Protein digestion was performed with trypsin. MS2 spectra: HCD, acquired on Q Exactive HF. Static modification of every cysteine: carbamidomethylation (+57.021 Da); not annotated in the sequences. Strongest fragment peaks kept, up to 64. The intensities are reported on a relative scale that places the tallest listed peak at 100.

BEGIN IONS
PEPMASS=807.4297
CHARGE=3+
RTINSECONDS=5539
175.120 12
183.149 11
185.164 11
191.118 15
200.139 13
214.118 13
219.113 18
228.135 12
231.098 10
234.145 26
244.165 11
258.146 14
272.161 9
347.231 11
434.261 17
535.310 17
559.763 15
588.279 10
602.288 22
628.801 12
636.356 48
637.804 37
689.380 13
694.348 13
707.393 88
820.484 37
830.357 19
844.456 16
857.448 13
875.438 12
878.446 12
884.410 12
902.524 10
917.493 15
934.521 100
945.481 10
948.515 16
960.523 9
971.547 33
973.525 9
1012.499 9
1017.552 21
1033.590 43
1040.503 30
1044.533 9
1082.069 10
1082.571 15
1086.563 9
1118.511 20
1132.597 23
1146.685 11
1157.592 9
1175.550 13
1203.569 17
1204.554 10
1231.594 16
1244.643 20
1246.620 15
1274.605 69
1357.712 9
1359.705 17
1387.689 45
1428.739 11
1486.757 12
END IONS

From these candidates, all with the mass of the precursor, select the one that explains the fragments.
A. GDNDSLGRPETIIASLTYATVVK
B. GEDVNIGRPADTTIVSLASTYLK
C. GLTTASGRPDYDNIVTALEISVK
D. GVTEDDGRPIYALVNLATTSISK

The answer is D. In terms of matched b and y ions, the counts are 0 for A, 0 for B, 2 for C and 25 for D.

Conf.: 99%
Labelled peaks: int NL-28 200.14 | int VN 214.12 | int NL 228.14 | int TE 231.10 | y2 234.15 | b3 258.15 | y3 347.23 | y4 434.26 | y5 535.31 | b11^2+ 602.29 | b12-18^2+ 628.80 | y6 636.36 | b12^2+ 637.80 | y7-18 689.38 | b13^2+ 694.35 | y7 707.39 | y8 820.48 | b8 830.36 | b16^2+ 857.45 | y17^2+ 902.52 | y9-17 917.49 | y9 934.52 | y19^2+ 1017.55 | y10 1033.59 | b10 1040.50 | y20^2+ 1082.07 | y20^2+ isotope 1082.57 | y21^2+ 1132.60 | y11 1146.69 | b11 1203.57 | b12 1274.61 | b13 1387.69 | b14 1486.76